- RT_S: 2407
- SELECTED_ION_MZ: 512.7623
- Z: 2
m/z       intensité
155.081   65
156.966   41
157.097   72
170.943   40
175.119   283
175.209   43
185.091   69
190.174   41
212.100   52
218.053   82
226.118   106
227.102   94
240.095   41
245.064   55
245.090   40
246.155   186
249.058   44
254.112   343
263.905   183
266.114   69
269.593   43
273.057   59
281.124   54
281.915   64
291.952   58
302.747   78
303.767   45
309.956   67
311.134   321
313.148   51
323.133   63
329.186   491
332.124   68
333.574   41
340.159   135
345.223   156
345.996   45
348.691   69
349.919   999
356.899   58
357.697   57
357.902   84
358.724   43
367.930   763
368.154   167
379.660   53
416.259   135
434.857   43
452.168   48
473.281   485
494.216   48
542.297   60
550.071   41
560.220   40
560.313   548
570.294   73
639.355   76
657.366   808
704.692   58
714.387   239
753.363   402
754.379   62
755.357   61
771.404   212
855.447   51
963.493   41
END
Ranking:
  (pyro)-QAAGGPSGAVAR, probability 99%
Theoretical neutral mass: 1023.5098 Da; Precursor mass error: +0.3 ppm; Matched intensity: 55%; Backbone bonds with an ion: 9 of 11; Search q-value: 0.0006; Source protein: C2H2-type domain-containing protein (CHLRE_13g567250v5, A0A2K3CZE6); Location: 54-65; Neutral mass: 1023.510 Da; Order not fixed by the main ion series: Q1-A3
Peak assignments: 155.08 is a2; 157.10 is internal PS-CO; 175.12 is y1; 185.09 is internal PS; 212.10 is internal GGP; 226.12 is a3; 246.16 is y2; 254.11 is b3; 311.13 is b4; 313.15 is internal PSGA; 329.19 is y7(2+); 340.16 is a5; 345.22 is y3; 348.69 is y8-H2O(2+); 357.70 is y8(2+); 368.15 is b5; 416.26 is y4; 473.28 is y5; 542.30 is y6-H2O; 560.31 is y6; 639.36 is y7-H2O; 657.37 is y7; 714.39 is y8; 754.38 is y9-NH3; 771.40 is y9

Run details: The origin of the sample is Chlamydomonas reinhardtii. Cleavage enzyme: trypsin. Instrument: Q Exactive HF; fragmentation: HCD.